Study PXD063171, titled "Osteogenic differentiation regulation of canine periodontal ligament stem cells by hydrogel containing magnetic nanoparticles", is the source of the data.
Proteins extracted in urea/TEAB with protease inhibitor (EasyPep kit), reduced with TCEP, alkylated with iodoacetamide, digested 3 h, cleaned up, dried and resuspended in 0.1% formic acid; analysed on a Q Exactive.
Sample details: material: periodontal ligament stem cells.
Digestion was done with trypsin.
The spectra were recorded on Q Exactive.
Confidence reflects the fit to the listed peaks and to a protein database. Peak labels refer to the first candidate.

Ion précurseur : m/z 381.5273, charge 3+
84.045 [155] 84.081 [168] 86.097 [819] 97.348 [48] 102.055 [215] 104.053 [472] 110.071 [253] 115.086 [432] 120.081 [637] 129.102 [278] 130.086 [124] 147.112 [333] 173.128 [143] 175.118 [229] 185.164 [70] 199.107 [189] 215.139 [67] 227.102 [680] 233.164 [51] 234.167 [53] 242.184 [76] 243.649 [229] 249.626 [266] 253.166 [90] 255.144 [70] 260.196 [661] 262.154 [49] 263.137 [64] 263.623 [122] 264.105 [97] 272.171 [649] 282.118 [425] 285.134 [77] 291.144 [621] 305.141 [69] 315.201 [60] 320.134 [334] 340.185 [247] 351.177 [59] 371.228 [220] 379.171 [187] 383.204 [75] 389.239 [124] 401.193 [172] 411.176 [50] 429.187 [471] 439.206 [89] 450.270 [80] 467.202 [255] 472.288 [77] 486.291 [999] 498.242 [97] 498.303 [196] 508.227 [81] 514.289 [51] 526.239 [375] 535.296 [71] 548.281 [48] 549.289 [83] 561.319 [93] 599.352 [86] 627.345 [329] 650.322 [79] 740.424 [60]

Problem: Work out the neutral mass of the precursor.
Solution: Multiplying (m/z − 1.00728) by 3 gives a neutral mass of 1141.560 Da.

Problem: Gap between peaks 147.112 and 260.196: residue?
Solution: The difference is 113.084, which corresponds to leucine or isoleucine (L/I), residue mass 113.084.

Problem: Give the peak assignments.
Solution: y(1) (147.11); y(2) (260.20); y(3) (389.24); y(4) (486.29); y(4)(2+) (243.65); b(3) (282.12); b(4) (429.19); b(5) (526.24); b(5)(2+) (263.62); y(1)-H2O (129.10); y(1)-NH3 (130.09); y(2)-H2O (242.18); y(3)-H2O (371.23); b(3)-H2O (264.11); b(4)-H2O (411.18); b(5)-H2O (508.23); b(6)-H2O(2+) (320.13); a(4) (401.19); a(5) (498.24); internal PE-CO (199.11); internal PE (227.10); internal HF (285.13); internal PEL (340.19); internal GHFP (439.21); imm. E-H2O (84.05); imm. K-NH3 (84.08); imm. L/I (86.10); imm. E (102.06); imm. M (104.05); imm. H (110.07); imm. F (120.08)

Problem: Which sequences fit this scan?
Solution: SGHFPMPELK
ID confidence: 99%